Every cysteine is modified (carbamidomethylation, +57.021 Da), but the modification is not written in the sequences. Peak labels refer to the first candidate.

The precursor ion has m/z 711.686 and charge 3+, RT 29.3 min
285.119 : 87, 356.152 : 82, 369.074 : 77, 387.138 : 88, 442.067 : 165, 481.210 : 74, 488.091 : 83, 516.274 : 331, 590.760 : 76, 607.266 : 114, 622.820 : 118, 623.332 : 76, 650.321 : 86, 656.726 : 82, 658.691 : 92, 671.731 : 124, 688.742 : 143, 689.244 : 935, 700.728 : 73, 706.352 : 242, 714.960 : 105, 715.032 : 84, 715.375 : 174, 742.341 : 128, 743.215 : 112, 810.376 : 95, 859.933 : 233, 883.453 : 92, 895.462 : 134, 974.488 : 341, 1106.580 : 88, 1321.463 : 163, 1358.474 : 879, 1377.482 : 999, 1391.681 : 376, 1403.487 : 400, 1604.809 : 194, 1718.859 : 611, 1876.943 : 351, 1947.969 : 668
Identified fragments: y12^2+ at 622.820, y13 at 1391.681, y15 at 1604.809, y16 at 1718.859, y16^2+ at 859.933, y17^2+ at 895.462, y18 at 1876.943, y19 at 1947.969, y19^2+ at 974.488, b8 at 742.341
Potential peptides:
1) GQASANNVFVDGVRDSGGQVR, very likely, 90%
Modified residues: none; Intensity explained: 34%; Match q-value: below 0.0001; Protein: TonB-dependent receptor (CCNA_00028, A0A0H3C5S7); Location: 129-149; Taxon: Caulobacter vibrioides; Precursor neutral mass: 2132.036 Da; Stretches of unproven order: G1-Q2, N7-V8, V10-R21

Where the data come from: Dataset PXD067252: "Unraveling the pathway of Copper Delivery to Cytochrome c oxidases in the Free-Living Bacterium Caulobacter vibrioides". The sample analysed here came from Caulobacter vibrioides NA1000. Recorded for this sample: strain: NA1000; material: whole cells. Proteolysis: trypsin. Data were collected on timsTOF Pro.